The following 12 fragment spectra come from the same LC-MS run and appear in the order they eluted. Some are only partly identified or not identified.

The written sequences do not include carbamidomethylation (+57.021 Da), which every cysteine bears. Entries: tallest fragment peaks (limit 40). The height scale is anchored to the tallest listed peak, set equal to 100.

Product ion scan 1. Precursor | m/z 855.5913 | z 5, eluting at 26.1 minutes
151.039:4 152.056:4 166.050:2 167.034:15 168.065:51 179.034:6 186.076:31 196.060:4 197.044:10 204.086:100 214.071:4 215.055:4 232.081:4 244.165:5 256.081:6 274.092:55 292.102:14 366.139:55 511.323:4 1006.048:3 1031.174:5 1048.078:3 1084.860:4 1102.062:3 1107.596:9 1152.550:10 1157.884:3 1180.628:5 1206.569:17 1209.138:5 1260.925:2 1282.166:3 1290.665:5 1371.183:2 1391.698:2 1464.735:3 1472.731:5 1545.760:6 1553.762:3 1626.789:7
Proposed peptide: no peptide assigned

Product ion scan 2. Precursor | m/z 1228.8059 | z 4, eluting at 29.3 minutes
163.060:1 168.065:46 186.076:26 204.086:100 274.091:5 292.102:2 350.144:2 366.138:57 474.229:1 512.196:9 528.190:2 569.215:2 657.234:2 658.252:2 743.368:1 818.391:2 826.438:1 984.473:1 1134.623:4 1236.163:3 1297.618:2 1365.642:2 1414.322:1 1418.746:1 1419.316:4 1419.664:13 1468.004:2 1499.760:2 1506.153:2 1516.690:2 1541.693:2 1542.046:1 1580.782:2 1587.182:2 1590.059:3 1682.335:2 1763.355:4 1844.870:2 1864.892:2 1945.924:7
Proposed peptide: none found

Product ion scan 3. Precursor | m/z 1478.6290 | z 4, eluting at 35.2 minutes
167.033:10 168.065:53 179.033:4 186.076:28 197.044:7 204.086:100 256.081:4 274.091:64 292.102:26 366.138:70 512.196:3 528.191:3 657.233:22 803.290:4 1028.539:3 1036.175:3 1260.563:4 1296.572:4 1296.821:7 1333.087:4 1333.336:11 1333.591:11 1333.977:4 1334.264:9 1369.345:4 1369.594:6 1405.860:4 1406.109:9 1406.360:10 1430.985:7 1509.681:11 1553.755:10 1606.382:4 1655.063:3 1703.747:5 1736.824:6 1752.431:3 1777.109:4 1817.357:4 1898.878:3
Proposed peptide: unidentified

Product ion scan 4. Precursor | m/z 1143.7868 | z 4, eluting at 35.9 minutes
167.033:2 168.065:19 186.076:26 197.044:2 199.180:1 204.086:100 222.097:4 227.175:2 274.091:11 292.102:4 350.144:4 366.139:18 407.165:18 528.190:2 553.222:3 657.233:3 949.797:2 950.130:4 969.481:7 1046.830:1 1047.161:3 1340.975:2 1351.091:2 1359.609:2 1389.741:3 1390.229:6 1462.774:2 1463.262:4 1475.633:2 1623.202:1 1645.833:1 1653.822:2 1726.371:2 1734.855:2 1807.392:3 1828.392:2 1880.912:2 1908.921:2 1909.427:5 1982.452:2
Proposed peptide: not identified

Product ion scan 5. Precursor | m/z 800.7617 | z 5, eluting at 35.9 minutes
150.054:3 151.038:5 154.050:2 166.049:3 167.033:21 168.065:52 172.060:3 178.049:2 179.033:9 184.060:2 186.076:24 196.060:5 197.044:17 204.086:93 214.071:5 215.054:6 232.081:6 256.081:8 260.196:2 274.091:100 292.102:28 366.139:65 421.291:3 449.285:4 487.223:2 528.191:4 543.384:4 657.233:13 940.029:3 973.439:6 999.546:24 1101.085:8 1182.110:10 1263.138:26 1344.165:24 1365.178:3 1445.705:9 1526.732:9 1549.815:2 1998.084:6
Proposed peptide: VVLHPN[+2204.7724]YSQVDIGLIK
Probability correct: 0.90
Peak labels: oxonium NeuAc-H2O 274.09 | oxonium HexNAc 204.09 | oxonium HexHexNAc 366.14 | oxonium HexNAc-2H2O 168.07 | oxonium NeuAc 292.10 | Y4^2 1263.14 | Y1^2 999.55 | oxonium HexNAc-H2O 186.08 | Y5^2 1344.17 | oxonium HexHexNAcNeuAc 657.23 | Y3^2 1182.11 | Y2^2 1101.09 | Y1 1998.08 | y5 543.38 | b4 449.29 | oxonium Hex2HexNAc 528.19 | a4 421.29 | y2 260.20

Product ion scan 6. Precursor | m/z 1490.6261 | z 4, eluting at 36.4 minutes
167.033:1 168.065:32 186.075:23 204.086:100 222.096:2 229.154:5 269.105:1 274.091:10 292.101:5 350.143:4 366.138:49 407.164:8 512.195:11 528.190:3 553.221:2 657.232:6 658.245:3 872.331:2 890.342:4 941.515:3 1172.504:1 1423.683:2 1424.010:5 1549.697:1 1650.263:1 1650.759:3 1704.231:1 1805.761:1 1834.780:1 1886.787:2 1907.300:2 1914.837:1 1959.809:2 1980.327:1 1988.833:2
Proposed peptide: not identified

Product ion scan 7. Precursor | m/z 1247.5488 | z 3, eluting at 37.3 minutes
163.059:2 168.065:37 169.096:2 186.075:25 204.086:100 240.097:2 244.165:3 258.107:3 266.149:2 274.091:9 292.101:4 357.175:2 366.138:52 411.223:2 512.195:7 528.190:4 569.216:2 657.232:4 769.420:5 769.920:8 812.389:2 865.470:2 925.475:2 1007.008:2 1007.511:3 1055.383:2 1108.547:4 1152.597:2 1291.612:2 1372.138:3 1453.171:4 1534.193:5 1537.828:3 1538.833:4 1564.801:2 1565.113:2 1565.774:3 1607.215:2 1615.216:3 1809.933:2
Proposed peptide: LNDTTLQVLNTWYTK plus an N-glycan near 1931 Da; its composition is open
Probability correct: 0.90
Peak labels: oxonium HexNAc 204.09 | oxonium HexHexNAc 366.14 | oxonium HexNAc-2H2O 168.07 | oxonium HexNAc-H2O 186.08 | oxonium HexHexNAcFuc 512.20 | oxonium Hex2HexNAc 528.19 | Y2^2 1108.55 | y8-NH3 1007.51 | y13-NH3 1565.77 | Y0 1809.93 | Y1^2 1007.01 | y7 925.48 | y9 1152.60 | y3 411.22 | y6 812.39 | y13-H2O 1564.80

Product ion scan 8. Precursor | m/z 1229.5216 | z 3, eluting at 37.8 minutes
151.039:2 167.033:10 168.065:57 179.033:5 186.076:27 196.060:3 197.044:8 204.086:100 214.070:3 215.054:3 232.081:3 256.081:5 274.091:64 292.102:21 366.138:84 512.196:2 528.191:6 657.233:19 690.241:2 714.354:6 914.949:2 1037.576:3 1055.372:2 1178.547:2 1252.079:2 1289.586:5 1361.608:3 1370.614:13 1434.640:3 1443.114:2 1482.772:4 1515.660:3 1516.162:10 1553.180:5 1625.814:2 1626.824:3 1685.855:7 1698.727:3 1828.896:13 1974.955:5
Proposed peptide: no confident match

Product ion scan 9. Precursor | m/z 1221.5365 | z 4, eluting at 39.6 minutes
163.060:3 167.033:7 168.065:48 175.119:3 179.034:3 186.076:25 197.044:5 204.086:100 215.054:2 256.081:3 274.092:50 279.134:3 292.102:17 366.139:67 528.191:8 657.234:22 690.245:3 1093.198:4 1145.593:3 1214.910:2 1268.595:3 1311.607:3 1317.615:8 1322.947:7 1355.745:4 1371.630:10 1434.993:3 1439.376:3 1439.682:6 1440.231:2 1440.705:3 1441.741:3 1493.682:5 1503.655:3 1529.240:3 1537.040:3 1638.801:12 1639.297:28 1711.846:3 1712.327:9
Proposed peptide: unidentified

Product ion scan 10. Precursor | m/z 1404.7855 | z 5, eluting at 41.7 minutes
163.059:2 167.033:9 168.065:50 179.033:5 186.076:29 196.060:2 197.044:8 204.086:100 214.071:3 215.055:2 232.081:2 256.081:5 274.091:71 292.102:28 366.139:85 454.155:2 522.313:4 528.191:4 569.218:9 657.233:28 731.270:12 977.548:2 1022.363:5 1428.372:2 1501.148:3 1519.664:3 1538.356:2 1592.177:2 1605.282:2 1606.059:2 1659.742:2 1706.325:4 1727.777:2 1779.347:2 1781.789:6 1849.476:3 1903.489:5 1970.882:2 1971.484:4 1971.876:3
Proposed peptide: unassigned

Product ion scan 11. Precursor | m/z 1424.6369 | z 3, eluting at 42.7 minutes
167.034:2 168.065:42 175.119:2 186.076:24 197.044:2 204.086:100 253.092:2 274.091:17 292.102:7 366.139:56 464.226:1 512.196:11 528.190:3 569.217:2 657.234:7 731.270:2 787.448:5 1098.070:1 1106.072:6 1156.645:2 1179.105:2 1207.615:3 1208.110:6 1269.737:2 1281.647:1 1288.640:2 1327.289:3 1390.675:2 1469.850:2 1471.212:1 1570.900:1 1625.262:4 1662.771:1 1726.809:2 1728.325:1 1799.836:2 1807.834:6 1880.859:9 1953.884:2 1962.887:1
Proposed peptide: DHN[+2262.8143]ATSILQQLPLLSAMR selected as M+1
Probability correct: 0.90
Peak labels: oxonium HexNAc 204.09 | oxonium HexHexNAc 366.14 | oxonium HexNAc-2H2O 168.07 | oxonium HexNAc-H2O 186.08 | oxonium NeuAc-H2O 274.09 | oxonium HexHexNAcFuc 512.20 | oxonium NeuAc 292.10 | oxonium HexHexNAcNeuAc 657.23 | Y1^2 1106.07 | Y2^2 13C 1208.11 | y7 787.45 | Y2^2 1207.62 | oxonium Hex2HexNAc 528.19 | y11 1269.74 | Y1+Fuc^2 1179.11 | y13 1469.85 | b2 253.09 | Y3^2 1288.64 | y10 1156.65 | y1 175.12 | y14 1570.90 | y4 464.23

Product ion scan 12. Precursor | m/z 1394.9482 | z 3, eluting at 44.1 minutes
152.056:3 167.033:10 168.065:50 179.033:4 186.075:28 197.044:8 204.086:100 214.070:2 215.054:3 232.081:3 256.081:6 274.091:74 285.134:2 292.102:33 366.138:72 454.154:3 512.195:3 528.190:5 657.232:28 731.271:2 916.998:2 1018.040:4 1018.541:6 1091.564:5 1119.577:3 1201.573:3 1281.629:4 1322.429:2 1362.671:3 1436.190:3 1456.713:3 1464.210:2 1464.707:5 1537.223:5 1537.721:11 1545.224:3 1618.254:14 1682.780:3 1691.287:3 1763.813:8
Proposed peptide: not identified

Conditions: Digested with trypsin. MS2 fragmentation method: HCD.